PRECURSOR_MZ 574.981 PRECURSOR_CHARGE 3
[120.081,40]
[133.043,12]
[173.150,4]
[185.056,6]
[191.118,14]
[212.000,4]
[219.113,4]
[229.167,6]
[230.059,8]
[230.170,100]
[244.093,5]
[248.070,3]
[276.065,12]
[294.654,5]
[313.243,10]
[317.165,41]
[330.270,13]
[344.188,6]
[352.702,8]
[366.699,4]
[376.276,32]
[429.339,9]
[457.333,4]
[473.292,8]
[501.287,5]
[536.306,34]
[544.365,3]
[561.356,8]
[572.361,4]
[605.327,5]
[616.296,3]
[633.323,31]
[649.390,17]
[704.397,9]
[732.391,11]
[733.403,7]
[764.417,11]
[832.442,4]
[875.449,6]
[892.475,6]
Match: C[Carbamidomethyl]DK[TMT6plex]VVQDLC[Carbamidomethyl]K[TMT6plex] (prob. 99%)
PTMs: carbamidomethylation on C1, a TMT 6/10/11-plex tag on K3, carbamidomethylation on C9 and a TMT 6/10/11-plex tag on K10
Matched intensity: 70%
Cleavages seen: 8 of 9
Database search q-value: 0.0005
Measured neutral mass: 1721.921 Da
Stretches of unproven order: C1-D2
Annotated peaks: 133.043 a1; 230.170 cleaved tag; 244.093 internal-QD; 248.070 a2; 276.065 b2; 317.165 b3++; 366.699 b4++; 376.276 y1; 429.339 internal-K[TMT6plex]V-CO; 457.333 internal-K[TMT6plex]V; 473.292 internal-DK[TMT6plex]; 536.306 y2; 572.361 internal-DK[TMT6plex]V; 605.327 a3; 616.296 b3-NH3; 633.323 b3; 649.390 y3; 704.397 a4; 732.391 b4; 764.417 y4; 875.449 y5-NH3; 892.475 y5

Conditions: The sample originates from Mus musculus. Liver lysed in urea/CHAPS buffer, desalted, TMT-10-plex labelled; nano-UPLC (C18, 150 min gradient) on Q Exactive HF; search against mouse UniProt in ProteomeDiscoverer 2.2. The sample: material: liver. Proteins were subjected to digestion with trypsin. Instrument of acquisition: Q Exactive HF.